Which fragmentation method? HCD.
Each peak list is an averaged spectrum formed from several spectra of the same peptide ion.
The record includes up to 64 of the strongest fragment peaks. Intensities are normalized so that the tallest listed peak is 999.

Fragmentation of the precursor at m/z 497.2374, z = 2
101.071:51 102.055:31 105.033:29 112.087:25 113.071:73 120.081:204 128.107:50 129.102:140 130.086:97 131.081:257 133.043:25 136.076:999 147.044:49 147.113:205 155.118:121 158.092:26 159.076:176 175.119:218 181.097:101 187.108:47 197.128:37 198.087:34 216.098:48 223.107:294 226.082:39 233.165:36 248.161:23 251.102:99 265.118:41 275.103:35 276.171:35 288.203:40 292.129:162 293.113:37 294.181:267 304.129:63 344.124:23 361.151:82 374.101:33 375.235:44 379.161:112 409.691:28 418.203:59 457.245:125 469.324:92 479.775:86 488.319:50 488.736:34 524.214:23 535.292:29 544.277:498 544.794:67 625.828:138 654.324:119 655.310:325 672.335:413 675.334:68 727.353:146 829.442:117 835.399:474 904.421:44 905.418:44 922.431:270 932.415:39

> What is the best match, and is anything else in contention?
ASYQSYFK (0.99)

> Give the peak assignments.
Y immonium 136.076, y4 544.277, y6 835.399, y5 672.335, y5-17 655.310, int. SY-28 223.107, y7 922.431, y2 294.181, a2 131.081, y1 147.113, F immonium 120.081, b2 159.076, int. YQ 292.129, y1-18 129.102, y3 457.245, y5-18 654.324, int. SYQ 379.161, int. SY 251.102, y1-17 130.086, int. SYQ-18 361.151, b3-18 304.129, y6(2+) 418.203, Q immonium 101.071, int. QS 216.098, y7-18 isotope 905.418, y7-18 904.421, y2-18 276.171, int. QS-18 198.087, y6-17(2+) 409.691

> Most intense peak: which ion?
m/z 136.076 is assigned as Y immonium, that is, the immonium ion of tyrosine.